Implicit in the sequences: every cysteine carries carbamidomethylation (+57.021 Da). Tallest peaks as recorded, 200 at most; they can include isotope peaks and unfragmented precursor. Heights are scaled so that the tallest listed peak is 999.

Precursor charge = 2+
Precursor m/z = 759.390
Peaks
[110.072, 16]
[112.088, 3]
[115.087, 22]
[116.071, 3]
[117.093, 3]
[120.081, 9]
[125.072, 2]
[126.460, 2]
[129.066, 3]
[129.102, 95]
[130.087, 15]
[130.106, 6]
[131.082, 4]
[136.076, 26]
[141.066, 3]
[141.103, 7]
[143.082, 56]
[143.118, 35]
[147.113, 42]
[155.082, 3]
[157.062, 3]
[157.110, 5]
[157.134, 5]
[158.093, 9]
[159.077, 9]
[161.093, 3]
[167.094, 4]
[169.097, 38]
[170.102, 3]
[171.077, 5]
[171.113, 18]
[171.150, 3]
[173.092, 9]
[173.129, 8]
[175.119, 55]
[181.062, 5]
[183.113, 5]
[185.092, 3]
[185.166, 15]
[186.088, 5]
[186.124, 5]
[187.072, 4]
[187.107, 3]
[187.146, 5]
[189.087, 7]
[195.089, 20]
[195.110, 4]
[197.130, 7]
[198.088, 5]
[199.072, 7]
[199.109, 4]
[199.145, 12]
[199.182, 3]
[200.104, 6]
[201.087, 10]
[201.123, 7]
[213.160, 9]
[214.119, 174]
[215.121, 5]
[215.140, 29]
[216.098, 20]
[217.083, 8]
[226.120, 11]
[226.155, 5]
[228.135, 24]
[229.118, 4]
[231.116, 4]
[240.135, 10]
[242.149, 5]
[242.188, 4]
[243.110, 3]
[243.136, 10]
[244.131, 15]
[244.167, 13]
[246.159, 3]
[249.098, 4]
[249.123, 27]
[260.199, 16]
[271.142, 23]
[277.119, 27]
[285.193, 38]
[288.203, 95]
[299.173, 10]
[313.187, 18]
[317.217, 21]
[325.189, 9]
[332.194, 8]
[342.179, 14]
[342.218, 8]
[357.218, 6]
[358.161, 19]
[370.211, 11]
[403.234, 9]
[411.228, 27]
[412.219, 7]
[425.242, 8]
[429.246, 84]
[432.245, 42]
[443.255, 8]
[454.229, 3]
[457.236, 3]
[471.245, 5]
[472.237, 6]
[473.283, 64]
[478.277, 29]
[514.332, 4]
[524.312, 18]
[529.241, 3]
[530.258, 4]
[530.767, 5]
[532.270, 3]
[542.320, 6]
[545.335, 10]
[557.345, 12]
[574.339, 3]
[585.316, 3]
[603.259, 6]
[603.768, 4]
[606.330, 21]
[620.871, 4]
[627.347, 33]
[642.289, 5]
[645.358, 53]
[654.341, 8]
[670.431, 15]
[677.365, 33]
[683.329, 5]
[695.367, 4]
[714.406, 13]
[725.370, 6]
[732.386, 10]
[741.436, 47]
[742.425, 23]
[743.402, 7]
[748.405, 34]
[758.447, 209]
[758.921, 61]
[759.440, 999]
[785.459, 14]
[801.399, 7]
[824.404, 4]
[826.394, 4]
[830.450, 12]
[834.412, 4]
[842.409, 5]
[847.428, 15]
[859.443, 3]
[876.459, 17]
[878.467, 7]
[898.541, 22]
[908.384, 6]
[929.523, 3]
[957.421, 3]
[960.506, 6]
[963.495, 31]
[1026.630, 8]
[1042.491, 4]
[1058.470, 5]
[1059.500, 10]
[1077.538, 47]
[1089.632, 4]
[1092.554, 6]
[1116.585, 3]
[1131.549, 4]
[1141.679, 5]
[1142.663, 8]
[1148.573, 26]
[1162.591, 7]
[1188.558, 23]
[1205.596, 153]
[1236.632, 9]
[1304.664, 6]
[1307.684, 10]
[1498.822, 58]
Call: AAAVGANSQAAQSMLK (99%)
Bond coverage: 12 of 15
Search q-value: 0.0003
Observed mass: 1516.765 Da
Peak labels: 147.11 y1, 260.20 y2, 606.33 y5, 677.37 y6, 748.41 y7, 876.46 y8, 963.50 y9, 1077.54 y10, 1148.57 y11, 1205.60 y12, 1304.66 y13, 143.08 b2, 214.12 b3, 313.19 b4, 370.21 b5, 129.10 y1-18, 130.09 y1-17, 242.19 y2-18, 859.44 y8-17, 1131.55 y11-17, 125.07 b2-18, 115.09 a2, 186.12 a3, 285.19 a4, 228.14 int AVG, 242.15 int AAV, 243.11 int GAN, 271.14 int QAA, 299.17 int AAVG, 342.18 int VGAN, 130.11 y1-18+i, 215.12 b3+i

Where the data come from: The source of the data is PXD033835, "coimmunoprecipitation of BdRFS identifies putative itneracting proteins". The sample analysed here came from Brachypodium distachyon. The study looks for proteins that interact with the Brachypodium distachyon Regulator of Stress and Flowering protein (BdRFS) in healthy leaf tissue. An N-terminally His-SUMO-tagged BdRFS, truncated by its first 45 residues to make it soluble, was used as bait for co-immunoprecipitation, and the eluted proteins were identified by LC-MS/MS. Recorded for this sample: material: leaf; health: healthy; extract: co-immunoprecipitation eluate, in-gel trypsin digest. Protease used: trypsin. The data come from Q Exactive HF. The software merged each recognised isotope cluster into one peak at charge 1.